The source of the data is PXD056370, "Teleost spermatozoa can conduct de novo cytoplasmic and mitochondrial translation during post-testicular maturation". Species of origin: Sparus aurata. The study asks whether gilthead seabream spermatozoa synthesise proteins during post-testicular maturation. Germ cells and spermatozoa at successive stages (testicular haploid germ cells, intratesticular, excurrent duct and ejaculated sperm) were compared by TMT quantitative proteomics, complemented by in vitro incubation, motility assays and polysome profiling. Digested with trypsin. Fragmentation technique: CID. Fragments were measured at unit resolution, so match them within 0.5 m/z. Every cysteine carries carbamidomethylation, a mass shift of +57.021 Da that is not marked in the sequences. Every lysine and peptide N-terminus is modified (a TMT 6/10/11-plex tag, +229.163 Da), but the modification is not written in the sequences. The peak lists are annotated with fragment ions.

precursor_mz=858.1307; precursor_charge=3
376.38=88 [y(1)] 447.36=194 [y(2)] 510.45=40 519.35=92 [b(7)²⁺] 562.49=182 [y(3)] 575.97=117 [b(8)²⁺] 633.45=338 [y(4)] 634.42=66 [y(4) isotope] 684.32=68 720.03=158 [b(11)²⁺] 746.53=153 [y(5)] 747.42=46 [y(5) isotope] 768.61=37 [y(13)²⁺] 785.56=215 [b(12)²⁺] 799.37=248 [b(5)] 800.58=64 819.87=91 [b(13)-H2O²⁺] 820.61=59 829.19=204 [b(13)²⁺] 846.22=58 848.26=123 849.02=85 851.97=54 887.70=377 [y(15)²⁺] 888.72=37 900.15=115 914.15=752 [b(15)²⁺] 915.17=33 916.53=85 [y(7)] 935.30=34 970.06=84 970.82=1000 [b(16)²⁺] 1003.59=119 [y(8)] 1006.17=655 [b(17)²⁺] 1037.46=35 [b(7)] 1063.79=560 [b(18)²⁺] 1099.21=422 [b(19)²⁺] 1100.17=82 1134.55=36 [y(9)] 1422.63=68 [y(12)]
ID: IVEIDTHIGCAMSGLIADAK
Reliability: 99%
Theoretical neutral mass: 2571.3806 Da
Error: -4.0 ppm
Intensity explained: 87%
Bond coverage: 11 of 19
Protein match: Proteasome subunit alpha type (PSMA5, A0A2R2YUM3)
Protein's organism: Sparus aurata
Observed mass: 2571.370 Da